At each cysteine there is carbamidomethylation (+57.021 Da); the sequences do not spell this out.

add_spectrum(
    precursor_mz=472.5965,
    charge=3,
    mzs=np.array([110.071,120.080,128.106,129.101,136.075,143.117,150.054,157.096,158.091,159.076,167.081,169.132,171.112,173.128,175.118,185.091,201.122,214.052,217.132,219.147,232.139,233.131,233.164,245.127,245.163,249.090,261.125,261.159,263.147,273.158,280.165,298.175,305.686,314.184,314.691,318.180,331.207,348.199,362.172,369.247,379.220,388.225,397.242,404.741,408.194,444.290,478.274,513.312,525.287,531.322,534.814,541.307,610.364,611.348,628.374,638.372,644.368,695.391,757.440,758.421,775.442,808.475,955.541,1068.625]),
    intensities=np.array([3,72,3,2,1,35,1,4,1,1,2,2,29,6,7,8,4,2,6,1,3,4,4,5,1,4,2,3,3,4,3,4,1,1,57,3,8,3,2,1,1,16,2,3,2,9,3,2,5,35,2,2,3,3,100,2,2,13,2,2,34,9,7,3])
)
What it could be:
1) VTM(+15.99)LFLGLHNVR (90%)
Modified residues: oxidation on M3
Intensity explained: 30%
Cleavages seen: 9 of 11
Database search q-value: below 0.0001
Protein's organism: Homo sapiens
Identified fragments: imm(H) 110.071; imm(F) 120.080; y1-NH3 158.091; a2 173.128; y1 175.118; b2 201.122; y4++ 263.147; internal FLG 318.180; y6++ 348.199; internal TM(+15.99)L 362.172; y3 388.225; b4-CH4SO 397.242; y7++ 404.741; internal M(+15.99)LF 408.194; y8++ 478.274; y4 525.287; y9++ 534.814; y5 638.372; y6 695.391; y7 808.475; y8 955.541; y9 1068.625

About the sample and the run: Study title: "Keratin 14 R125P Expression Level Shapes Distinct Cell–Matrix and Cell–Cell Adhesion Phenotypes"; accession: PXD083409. Sample organism: Homo sapiens. Recorded for this sample: material: integrin adhesion complexes from keratinocytes; time: 72 h culture; extract: DTBP-crosslinked integrin adhesion complex isolation, in-gel trypsin digestion. The digestion used trypsin. Run on Q Exactive HF.